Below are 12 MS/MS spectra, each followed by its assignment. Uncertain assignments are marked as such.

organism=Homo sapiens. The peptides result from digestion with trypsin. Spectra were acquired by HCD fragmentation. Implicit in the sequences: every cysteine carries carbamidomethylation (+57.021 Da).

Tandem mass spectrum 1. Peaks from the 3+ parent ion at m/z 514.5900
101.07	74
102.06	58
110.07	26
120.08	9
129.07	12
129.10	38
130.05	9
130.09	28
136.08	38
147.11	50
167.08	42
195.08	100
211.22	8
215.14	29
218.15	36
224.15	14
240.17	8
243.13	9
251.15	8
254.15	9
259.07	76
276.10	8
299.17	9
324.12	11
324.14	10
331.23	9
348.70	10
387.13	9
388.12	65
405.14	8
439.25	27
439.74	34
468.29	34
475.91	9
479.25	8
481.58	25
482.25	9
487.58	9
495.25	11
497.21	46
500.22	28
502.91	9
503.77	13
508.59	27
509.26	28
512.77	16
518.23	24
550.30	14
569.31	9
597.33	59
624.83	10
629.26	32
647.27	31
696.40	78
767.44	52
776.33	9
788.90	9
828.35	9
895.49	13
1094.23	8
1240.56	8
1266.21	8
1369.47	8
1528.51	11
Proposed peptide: QM(+15.99)ELEQAVEHIAK
Probability correct: 99%
Calculated monoisotopic mass: 1540.7555 Da
Marked peaks: 147.11 is y1, 218.15 is y2, 331.23 is y3, 468.29 is y4, 597.33 is y5, 299.17 is y5^2, 696.40 is y6, 348.70 is y6^2, 767.44 is y7, 895.49 is y8, 512.77 is y9^2, 569.31 is y10^2, 276.10 is b2, 405.14 is b3, 518.23 is b4, 647.27 is b5, 129.10 is y1-18, 130.09 is y1-17, 439.25 is y8-18^2, 439.74 is y8-17^2, 503.77 is y9-18^2, 624.83 is y11-18^2, 259.07 is b2-17, 387.13 is b3-18, 388.12 is b3-17, 500.22 is b4-18, 629.26 is b5-18, 828.35 is b7-18, 101.07 is a1, 508.59 is precursor-18^3, 215.14 is EL-28 internal, 243.13 is EL internal, 251.15 is HI internal, 102.06 is imm(E), 110.07 is imm(H)

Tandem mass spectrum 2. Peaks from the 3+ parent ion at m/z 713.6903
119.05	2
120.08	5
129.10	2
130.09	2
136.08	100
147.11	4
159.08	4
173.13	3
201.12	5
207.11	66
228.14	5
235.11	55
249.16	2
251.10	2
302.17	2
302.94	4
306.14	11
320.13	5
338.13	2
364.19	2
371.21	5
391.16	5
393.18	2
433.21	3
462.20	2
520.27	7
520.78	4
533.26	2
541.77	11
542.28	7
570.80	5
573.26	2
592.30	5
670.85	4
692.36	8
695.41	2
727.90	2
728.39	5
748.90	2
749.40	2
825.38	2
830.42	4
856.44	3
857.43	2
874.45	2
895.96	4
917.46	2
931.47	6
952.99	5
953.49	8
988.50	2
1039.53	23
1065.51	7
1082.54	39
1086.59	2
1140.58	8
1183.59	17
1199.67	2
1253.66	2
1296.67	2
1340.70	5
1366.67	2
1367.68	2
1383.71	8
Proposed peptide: YAASSYLSLTPEQWK(+43.01)SHK
Probability correct: 99%
Calculated monoisotopic mass: 2138.0433 Da
Marked peaks: 147.11 is y1, 371.21 is y3, 728.39 is y5, 856.44 is y6, 1082.54 is y8, 541.77 is y8^2, 1183.59 is y9, 592.30 is y9^2, 1296.67 is y10, 1383.71 is y11, 692.36 is y11^2, 748.90 is y12^2, 830.42 is y13^2, 917.46 is y15^2, 952.99 is y16^2, 988.50 is y17^2, 235.11 is b2, 306.14 is b3, 393.18 is b4, 129.10 is y1-18, 130.09 is y1-17, 1065.51 is y8-17, 533.26 is y8-17^2, 1366.67 is y11-17, 462.20 is b5-18, 825.38 is b8-18, 207.11 is a2, 159.08 is AS internal, 173.13 is LS-28 internal, 201.12 is LS internal, 251.10 is SY internal, 302.17 is SLT internal, 320.13 is SSY-18 internal, 338.13 is SSY internal, 364.19 is SYL internal, 136.08 is imm(Y), 749.40 is y12^2 13C, 953.49 is y16^2 13C

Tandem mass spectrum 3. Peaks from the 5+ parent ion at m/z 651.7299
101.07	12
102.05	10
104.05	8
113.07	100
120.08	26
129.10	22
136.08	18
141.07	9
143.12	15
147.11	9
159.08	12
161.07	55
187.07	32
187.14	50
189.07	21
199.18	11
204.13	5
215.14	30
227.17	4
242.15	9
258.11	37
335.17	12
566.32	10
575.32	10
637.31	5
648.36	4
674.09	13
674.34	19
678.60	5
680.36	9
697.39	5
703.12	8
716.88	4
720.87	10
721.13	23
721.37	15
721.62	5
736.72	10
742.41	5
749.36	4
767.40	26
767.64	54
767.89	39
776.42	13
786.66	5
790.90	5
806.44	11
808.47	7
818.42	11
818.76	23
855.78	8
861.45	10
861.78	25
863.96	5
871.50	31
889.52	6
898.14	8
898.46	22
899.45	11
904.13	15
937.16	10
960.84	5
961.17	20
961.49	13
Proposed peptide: GMGEAVQEFVDKEEKDAIEELVKYQLEK
Probability correct: 90%
Calculated monoisotopic mass: 3253.6064 Da
Marked peaks: 147.11 is y1, 680.36 is y5, 808.47 is y6, 575.32 is y9^2, 818.42 is y20^3, 861.45 is y21^3, 904.13 is y22^3, 937.16 is y23^3, 960.84 is y24^3, 189.07 is b2, 129.10 is y1-18, 889.52 is y7-18, 566.32 is y9-18^2, 637.31 is b12-18^2, 161.07 is a2, 258.11 is GEA internal, 101.07 is imm(Q), 102.05 is imm(E), 104.05 is imm(M), 120.08 is imm(F), 136.08 is imm(Y), 818.76 is y20^3 13C, 861.78 is y21^3 13C

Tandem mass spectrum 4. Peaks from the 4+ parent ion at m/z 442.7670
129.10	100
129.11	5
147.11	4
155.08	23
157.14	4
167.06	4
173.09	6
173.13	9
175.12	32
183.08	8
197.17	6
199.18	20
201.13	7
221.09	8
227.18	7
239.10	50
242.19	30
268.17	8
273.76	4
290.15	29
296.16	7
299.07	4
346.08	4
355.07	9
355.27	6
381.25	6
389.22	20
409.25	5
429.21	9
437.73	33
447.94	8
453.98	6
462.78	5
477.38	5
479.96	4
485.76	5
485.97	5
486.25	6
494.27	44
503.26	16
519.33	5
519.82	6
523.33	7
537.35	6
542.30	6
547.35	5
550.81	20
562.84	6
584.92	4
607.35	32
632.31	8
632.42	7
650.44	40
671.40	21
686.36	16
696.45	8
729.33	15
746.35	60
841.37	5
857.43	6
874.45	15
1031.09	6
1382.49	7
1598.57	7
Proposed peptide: EAILKLILKNENVDR
Probability correct: 99%
Calculated monoisotopic mass: 1767.0254 Da
Marked peaks: 175.12 is y1, 290.15 is y2, 389.22 is y3, 503.26 is y4, 632.31 is y5, 746.35 is y6, 874.45 is y7, 437.73 is y7^2, 494.27 is y8^2, 550.81 is y9^2, 607.35 is y10^2, 671.40 is y11^2, 447.94 is y11^3, 523.33 is y13^3, 729.33 is y6-17, 857.43 is y7-17, 429.21 is y7-17^2, 485.76 is y8-17^2, 542.30 is y9-17^2, 183.08 is b2-18, 296.16 is b3-18, 409.25 is b4-18, 537.35 is b5-18, 650.44 is b6-18, 173.09 is a2, 199.18 is IL-28 internal, 227.18 is IL internal, 242.19 is LK internal, 355.27 is ILK internal, 129.11 is imm(R)

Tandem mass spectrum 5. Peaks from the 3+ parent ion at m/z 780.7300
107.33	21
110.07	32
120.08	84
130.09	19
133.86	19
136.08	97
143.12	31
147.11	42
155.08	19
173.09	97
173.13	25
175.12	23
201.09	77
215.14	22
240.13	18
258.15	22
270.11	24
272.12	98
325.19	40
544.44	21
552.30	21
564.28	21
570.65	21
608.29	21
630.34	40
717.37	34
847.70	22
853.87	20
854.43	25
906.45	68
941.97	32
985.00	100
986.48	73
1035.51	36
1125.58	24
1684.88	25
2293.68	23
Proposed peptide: EAAVSASDILQESAIHSPGTVEK with an M+1 precursor
Probability correct: 85%
Next best: other 15%
Calculated monoisotopic mass: 2338.1652 Da
Marked peaks: 147.11 is y1, 630.34 is y6, 717.37 is y7, 854.43 is y8, 1125.58 is y11, 985.00 is y19^2, 201.09 is b2, 272.12 is b3, 130.09 is y1-17, 258.15 is y2-18, 173.09 is a2, 155.08 is PG internal, 110.07 is imm(H)

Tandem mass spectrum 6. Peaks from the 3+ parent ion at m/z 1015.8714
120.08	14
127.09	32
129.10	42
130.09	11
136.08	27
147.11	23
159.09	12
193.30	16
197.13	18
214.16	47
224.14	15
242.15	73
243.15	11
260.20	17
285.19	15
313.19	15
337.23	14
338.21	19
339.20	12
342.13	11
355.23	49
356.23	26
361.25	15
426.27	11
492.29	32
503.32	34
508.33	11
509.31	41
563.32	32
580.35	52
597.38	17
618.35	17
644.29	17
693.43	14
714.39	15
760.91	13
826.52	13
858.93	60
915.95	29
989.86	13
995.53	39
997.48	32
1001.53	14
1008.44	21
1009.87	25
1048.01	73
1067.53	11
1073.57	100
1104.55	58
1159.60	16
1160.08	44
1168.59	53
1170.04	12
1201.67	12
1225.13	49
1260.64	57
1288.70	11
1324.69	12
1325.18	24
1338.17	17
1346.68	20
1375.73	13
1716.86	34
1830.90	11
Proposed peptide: QLIK(+43.01)AIQLTYNPDESSKPNMIDAATLK
Probability correct: 99%
Calculated monoisotopic mass: 3044.5852 Da
Marked peaks: 147.11 is y1, 260.20 is y2, 361.25 is y3, 503.32 is y5, 618.35 is y6, 1073.57 is y10, 1201.67 is y11, 1288.70 is y12, 1375.73 is y13, 1716.86 is y16, 858.93 is y16^2, 1830.90 is y17, 915.95 is y17^2, 997.48 is y18^2, 1048.01 is y19^2, 1104.55 is y20^2, 1168.59 is y21^2, 1225.13 is y22^2, 1260.64 is y23^2, 242.15 is b2, 355.23 is b3, 597.38 is b5, 129.10 is y1-18, 130.09 is y1-17, 1160.08 is y21-17^2, 224.14 is b2-18, 337.23 is b3-18, 338.21 is b3-17, 508.33 is b4-18, 509.31 is b4-17, 580.35 is b5-17, 693.43 is b6-17, 214.16 is a2, 1009.87 is precursor-18^3, 285.19 is IK(+43.01) internal, 313.19 is AIQ internal, 342.13 is PDE internal, 356.23 is IK(+43.01)A internal, 426.27 is AIQL internal, 644.29 is PDESSK internal, 136.08 is imm(Y)

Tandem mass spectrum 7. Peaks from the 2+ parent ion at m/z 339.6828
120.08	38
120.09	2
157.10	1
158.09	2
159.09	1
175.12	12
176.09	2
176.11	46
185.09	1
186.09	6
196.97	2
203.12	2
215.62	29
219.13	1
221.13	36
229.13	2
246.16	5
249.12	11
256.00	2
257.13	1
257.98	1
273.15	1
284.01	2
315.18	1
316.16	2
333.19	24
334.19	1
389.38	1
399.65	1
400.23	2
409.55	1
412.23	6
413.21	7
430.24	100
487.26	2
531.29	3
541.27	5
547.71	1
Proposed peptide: FTPSAR
Probability correct: 99%
Calculated monoisotopic mass: 677.3497 Da
Marked peaks: 175.12 is y1, 246.16 is y2, 333.19 is y3, 430.24 is y4, 215.62 is y4^2, 531.29 is y5, 249.12 is b2, 158.09 is y1-17, 229.13 is y2-17, 315.18 is y3-18, 316.16 is y3-17, 412.23 is y4-18, 413.21 is y4-17, 221.13 is a2, 157.10 is PS-28 internal, 185.09 is PS internal, 120.08 is imm(F)

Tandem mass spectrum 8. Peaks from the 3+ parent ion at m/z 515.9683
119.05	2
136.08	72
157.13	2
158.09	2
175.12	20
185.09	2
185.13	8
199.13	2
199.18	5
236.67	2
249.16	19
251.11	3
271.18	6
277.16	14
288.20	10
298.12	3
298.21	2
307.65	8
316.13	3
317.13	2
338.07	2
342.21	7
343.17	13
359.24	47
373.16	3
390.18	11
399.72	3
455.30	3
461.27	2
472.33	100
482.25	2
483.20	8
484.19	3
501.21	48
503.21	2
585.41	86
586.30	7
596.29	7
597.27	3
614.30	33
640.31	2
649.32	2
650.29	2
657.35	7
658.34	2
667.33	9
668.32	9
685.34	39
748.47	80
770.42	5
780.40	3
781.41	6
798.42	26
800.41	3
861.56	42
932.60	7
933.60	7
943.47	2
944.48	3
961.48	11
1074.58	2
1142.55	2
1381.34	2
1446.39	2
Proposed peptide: PSMGQLALYLLALR
Probability correct: 99%
Calculated monoisotopic mass: 1544.8749 Da
Marked peaks: 175.12 is y1, 288.20 is y2, 359.24 is y3, 472.33 is y4, 236.67 is y4^2, 585.41 is y5, 748.47 is y6, 861.56 is y7, 932.60 is y8, 185.09 is b2, 316.13 is b3, 373.16 is b4, 501.21 is b5, 614.30 is b6, 685.34 is b7, 798.42 is b8, 961.48 is b9, 1074.58 is b10, 158.09 is y1-17, 271.18 is y2-17, 342.21 is y3-17, 455.30 is y4-17, 298.12 is b3-18, 483.20 is b5-18, 484.19 is b5-17, 596.29 is b6-18, 597.27 is b6-17, 667.33 is b7-18, 780.40 is b8-18, 943.47 is b9-18, 586.30 is a6, 657.35 is a7, 770.42 is a8, 157.13 is LA-28 internal, 185.13 is LA internal, 249.16 is LY-28 internal, 277.16 is LY internal, 298.21 is LAL internal, 317.13 is MGQ internal, 461.27 is LALY internal, 136.08 is imm(Y), 933.60 is y8 13C

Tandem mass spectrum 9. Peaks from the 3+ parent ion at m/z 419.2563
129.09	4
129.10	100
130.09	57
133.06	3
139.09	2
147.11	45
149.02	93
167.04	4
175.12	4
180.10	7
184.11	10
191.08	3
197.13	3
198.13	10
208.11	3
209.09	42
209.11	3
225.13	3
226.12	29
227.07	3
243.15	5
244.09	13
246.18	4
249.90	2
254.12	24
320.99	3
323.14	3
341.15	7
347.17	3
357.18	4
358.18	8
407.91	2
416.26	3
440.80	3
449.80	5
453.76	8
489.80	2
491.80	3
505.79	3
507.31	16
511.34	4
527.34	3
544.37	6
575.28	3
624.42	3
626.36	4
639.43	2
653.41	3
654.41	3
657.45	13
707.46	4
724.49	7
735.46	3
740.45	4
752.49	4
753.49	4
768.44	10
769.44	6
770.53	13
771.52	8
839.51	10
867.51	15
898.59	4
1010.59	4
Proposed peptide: NKDQLIRAAVK
Probability correct: 99%
Calculated monoisotopic mass: 1254.7408 Da
Marked peaks: 147.11 is y1, 246.18 is y2, 544.37 is y5, 657.45 is y6, 770.53 is y7, 898.59 is y8, 449.80 is y8^2, 507.31 is y9^2, 243.15 is b2, 358.18 is b3, 1010.59 is b9, 505.79 is b9^2, 129.10 is y1-18, 130.09 is y1-17, 527.34 is y5-17, 225.13 is b2-18, 226.12 is b2-17, 341.15 is b3-17, 357.18 is DQL internal, 511.34 is QLIR internal

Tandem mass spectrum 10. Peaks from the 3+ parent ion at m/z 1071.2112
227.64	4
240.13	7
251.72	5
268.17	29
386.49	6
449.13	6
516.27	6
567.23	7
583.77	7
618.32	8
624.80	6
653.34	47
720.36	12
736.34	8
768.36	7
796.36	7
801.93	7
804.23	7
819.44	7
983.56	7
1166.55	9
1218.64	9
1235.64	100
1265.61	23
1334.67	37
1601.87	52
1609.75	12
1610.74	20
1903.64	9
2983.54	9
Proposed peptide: INNAHTIGCNAVSWAPAVVPGSLIDHPSGQK with an M+1 precursor
Probability correct: 90%
Calculated monoisotopic mass: 3209.6040 Da
Marked peaks: 516.27 is y5, 653.34 is y6, 768.36 is y7, 1235.64 is y12, 618.32 is y12^2, 1601.87 is y16, 2983.54 is y29, 1166.55 is b11, 583.77 is b11^2, 1265.61 is b12, 1609.75 is b15, 624.80 is b12-17^2, 796.36 is b15-18^2, 240.13 is APA internal, 268.17 is PAV internal, 1610.74 is b15 13C

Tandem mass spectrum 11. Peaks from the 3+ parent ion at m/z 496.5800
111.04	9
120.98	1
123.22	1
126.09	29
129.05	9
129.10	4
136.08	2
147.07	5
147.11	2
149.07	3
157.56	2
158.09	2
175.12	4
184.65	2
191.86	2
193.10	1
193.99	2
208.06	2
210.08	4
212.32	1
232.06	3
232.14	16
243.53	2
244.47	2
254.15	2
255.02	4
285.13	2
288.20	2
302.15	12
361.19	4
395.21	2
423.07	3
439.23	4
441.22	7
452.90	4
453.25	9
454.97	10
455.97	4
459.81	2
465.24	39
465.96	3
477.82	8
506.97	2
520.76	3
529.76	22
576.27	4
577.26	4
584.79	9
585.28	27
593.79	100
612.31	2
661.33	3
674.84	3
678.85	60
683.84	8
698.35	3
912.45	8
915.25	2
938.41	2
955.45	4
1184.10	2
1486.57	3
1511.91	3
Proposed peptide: (+42.01)-MKQEPVRSEEGR
Probability correct: 65%
Next best: MK(+42.01)QEPVRSEEGR 30%
Marked peaks, assuming the first: 175.12 is y1, 232.14 is y2, 361.19 is y3, 577.26 is y5, 465.24 is y8^2, 529.76 is y9^2, 593.79 is y10^2, 302.15 is b2, 158.09 is y1-17, 912.45 is y8-17, 520.76 is y9-18^2, 584.79 is y10-18^2, 585.28 is y10-17^2, 285.13 is b2-17

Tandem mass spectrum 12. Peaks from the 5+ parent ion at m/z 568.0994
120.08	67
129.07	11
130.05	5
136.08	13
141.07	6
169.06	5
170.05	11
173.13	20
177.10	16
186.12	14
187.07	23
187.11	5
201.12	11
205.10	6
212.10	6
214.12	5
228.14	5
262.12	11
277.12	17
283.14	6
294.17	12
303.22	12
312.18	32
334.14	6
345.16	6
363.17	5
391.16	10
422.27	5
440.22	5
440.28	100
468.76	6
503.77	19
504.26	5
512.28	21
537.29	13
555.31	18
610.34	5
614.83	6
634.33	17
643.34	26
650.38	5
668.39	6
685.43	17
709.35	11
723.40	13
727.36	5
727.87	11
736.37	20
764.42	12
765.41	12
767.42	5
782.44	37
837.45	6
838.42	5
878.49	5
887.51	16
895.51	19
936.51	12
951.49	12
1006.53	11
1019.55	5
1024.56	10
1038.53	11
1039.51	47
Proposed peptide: KRFYQNVSITQGEGGFEINLDHRK
Probability correct: 99%
Calculated monoisotopic mass: 2835.4416 Da
Marked peaks: 303.22 is y2, 440.28 is y3, 555.31 is y4, 668.39 is y5, 782.44 is y6, 895.51 is y7, 1024.56 is y8, 614.83 is y10^2, 643.34 is y11^2, 736.37 is y13^2, 723.40 is b5, 837.45 is b6, 936.51 is b7, 468.76 is b7^2, 512.28 is b8^2, 422.27 is y3-18, 537.29 is y4-18, 650.38 is y5-18, 764.42 is y6-18, 878.49 is y7-17, 503.77 is y8-18^2, 610.34 is b10-18^2, 169.06 is GE-18 internal, 173.13 is SI-28 internal, 177.10 is GF-28 internal, 186.12 is NV-28 internal, 187.07 is GE internal, 187.11 is VS internal, 201.12 is SI internal, 205.10 is GF internal, 214.12 is NV internal, 228.14 is IN internal, 262.12 is GGF internal, 277.12 is FE internal, 294.17 is HR internal, 334.14 is GFE internal, 391.16 is EGGF internal, 120.08 is imm(F), 136.08 is imm(Y)